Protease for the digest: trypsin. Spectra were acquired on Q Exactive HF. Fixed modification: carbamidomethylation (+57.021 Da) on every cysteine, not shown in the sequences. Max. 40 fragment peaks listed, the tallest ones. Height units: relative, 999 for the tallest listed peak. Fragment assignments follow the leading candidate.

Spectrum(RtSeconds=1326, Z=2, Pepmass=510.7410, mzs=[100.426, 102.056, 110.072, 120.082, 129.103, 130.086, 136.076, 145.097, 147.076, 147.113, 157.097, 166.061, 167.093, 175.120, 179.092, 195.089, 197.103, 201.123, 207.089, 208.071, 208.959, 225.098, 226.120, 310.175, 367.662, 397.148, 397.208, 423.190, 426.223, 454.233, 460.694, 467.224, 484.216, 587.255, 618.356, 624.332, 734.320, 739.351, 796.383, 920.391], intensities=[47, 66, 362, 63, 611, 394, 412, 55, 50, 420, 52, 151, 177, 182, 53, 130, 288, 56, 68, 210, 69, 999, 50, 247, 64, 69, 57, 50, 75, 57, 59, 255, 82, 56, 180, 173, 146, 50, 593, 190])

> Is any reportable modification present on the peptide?
None to report.

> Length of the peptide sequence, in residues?
Its length is 10 residues.

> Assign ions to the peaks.
147.113 = y(1); 310.175 = y(2); 397.208 = y(3); 454.233 = y(4); 624.332 = y(6); 796.383 = y(8); 467.224 = y(9)++; 225.098 = b(2); 397.148 = b(4); 129.103 = y(1)-H2O; 130.086 = y(1)-NH3; 207.089 = b(2)-H2O; 197.103 = a(2); 167.093 = internal HG-CO; 195.089 = internal HG; 110.072 = imm. H; 136.076 = imm. Y

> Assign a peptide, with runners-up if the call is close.
1. SHGDLGGSYK, 0.99

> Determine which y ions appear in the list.
y1, y2, y3, y4, y6, y8 and y9.